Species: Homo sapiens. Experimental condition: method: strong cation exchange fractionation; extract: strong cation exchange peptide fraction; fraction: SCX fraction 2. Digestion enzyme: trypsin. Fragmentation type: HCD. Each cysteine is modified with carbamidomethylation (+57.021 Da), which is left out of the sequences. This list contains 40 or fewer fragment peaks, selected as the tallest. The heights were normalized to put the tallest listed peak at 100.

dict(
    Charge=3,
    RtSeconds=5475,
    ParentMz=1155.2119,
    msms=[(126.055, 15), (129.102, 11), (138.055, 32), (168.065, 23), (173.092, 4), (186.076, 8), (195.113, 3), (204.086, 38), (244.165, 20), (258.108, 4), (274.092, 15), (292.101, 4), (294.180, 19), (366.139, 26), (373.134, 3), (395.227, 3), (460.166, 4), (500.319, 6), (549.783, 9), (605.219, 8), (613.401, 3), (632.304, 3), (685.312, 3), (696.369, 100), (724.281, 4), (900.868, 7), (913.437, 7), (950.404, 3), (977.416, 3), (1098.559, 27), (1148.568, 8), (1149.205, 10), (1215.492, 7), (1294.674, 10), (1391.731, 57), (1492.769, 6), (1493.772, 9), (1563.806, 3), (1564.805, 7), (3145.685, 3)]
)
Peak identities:
mz,ion
244.165,y2
632.304,y5
1098.559,y9
549.783,y9++
1294.674,y11
1391.731,y12
696.369,y12++
1492.769,y13
1563.806,y14
1215.492,b11
900.868,b17++
950.404,b18++
129.102,y1-H2O
373.134,b4-H2O
460.166,b5-H2O
724.281,b7-H2O
977.416,b19-NH3++
1149.205,p-NH3+++
173.092,int. AT
195.113,int. PP
258.108,int. QE
294.180,int. PPV
395.227,int. TPPV
1493.772,y13 M+1
1564.805,y14 M+1
Call: DSSTSYTETKDPSSGQEVATPPVPQLQVCEPK picked at isotope +1 - 90%
Chemical formula: C146H232N38O57S | Monoisotopic mass: 3461.6144 Da | Protein: Apoptotic chromatin condensation inducer in the nucleus (ACIN1, Q9UKV3) | Position in protein: 663-694 | Measured neutral mass: 3462.614 Da (M+1 peak) | Order taken from the database: D1-D11, P12-E17, P22-V23, P24-Q27, V28-E30, P31-K32